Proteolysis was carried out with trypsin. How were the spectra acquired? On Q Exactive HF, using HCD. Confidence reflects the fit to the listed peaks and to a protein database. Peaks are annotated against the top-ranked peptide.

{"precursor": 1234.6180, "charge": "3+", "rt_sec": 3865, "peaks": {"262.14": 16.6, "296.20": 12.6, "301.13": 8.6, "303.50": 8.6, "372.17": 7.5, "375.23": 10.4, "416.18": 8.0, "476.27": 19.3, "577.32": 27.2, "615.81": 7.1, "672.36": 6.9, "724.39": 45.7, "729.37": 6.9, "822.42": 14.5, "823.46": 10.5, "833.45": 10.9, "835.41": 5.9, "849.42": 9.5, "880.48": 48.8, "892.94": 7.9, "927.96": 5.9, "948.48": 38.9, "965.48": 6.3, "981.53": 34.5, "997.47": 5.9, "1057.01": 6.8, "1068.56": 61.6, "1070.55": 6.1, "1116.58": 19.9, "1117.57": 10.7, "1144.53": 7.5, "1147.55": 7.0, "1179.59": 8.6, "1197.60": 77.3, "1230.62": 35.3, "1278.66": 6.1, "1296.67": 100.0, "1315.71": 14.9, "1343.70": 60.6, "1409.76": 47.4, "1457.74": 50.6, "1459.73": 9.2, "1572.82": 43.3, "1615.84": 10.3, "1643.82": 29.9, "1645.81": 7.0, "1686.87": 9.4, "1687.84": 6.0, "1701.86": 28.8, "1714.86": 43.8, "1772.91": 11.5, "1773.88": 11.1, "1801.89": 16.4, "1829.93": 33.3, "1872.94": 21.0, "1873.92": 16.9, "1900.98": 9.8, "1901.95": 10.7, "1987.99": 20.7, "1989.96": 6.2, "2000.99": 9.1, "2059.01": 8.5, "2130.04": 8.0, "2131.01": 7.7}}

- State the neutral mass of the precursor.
  3700.832 Da, the result of (m/z minus 1.00728) times 3.

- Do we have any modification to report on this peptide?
  No reportable modification.

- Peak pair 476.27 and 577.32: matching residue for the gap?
  Peak-to-peak difference 101.05; matches threonine (T), residue mass 101.05.

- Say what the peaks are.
  262.14 = y2, 296.20 = b3-H2O, 301.13 = internal NW, 372.17 = internal NWA, 375.23 = y3, 476.27 = y4, 577.32 = y5, 615.81 = b11^2+, 672.36 = b12^2+, 724.39 = y6, 729.37 = b13^2+, 822.42 = b14^2+, 823.46 = y7, 833.45 = b7, 849.42 = b15-NH3^2+, 880.48 = y8, 892.94 = b16-NH3^2+, 927.96 = b17-H2O^2+, 948.48 = b8, 965.48 = b18^2+, 981.53 = y9, 1057.01 = b20-NH3^2+, 1068.56 = y10, 1116.58 = b10, 1179.59 = y11-H2O, 1197.60 = y11, 1230.62 = b11, 1278.66 = y12-H2O, 1296.67 = y12, 1315.71 = a12, 1343.70 = b12, 1409.76 = y13, 1457.74 = b13, 1572.82 = y14, 1615.84 = a14, 1643.82 = b14, 1686.87 = a15, 1701.86 = y15, 1714.86 = b15, 1772.91 = y16, 1801.89 = b16, 1829.93 = y17, 1872.94 = b17, 1900.98 = y18, 1987.99 = y19, 2000.99 = b19, 2059.01 = y20, 2130.04 = b20

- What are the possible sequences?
  ITVFSERDPANINWASAGAEYIVESTGVFTTIDK
Conf.: very strong, 99%

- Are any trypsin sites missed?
  After R7; 1 in total.